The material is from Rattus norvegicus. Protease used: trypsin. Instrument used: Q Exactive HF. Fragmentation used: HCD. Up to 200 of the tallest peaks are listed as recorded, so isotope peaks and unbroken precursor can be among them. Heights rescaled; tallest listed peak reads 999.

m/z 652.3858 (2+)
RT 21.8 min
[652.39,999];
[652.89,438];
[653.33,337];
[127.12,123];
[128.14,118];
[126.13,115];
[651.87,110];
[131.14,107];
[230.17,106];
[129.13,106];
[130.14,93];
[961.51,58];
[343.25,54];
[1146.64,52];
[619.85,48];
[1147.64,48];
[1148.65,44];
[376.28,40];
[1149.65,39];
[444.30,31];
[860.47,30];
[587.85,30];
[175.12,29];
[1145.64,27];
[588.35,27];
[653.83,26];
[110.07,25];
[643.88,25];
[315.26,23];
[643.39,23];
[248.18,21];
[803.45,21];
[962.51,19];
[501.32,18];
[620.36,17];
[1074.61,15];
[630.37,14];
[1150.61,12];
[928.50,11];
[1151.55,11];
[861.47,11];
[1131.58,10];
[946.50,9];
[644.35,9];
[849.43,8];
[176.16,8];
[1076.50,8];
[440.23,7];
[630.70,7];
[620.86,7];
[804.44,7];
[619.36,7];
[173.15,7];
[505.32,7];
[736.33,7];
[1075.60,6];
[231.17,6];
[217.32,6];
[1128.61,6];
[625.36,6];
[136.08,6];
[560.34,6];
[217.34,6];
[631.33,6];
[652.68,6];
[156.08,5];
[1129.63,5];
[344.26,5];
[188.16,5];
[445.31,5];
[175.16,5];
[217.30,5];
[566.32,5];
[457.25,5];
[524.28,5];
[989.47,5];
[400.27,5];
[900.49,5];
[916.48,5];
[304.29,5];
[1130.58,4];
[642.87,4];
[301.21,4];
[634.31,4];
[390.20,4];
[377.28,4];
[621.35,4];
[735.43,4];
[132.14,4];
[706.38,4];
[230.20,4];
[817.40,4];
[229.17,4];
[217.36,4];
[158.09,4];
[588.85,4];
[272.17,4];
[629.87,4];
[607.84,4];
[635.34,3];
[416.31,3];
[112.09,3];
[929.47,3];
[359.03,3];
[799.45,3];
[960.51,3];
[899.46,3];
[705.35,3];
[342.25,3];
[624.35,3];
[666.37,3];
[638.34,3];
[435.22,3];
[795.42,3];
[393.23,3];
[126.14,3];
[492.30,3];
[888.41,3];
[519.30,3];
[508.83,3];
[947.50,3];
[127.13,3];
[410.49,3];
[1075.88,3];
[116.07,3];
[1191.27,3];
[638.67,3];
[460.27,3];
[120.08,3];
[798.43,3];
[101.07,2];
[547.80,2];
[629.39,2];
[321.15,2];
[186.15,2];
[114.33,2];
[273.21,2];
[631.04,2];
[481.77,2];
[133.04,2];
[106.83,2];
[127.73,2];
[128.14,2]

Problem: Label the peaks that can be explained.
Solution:
reporter 126.13
reporter 127.12
reporter 127.13
reporter 128.14
reporter 129.13
reporter 130.14
reporter 131.14
reporter M+1 132.14
intact tag 230.17
intact tag M+1 231.17
a1 315.26
b1 343.25
b1 M+1 344.26
y1 376.28
y1 M+1 377.28
a2 416.31
b2 444.30
b2 M+1 445.31
b3 501.32
y2 505.32
y3 619.36
precursor-H2O 2+ 643.39
precursor-H2O 2+ M+1 643.88
precursor 2+ 652.39
precursor 2+ M+1 652.89
b6 799.45
y5 803.45
y6 860.47
y6 M+1 861.47
b7 928.50
y7 961.51
y7 M+1 962.51

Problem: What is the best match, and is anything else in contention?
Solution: (tmt)-LTGPSNQ(deam)K(tmt)
Confidence in the match: near certain, 99%

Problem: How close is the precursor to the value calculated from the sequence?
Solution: By calculation the m/z is 652.3847, which means an error of +1.6 ppm.

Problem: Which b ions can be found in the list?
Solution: b1, b2, b3, b6 and b7.

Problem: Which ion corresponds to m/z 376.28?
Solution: Ion: y1. m/z: 376.28. Corresponds to the last residue (K), charge 1+.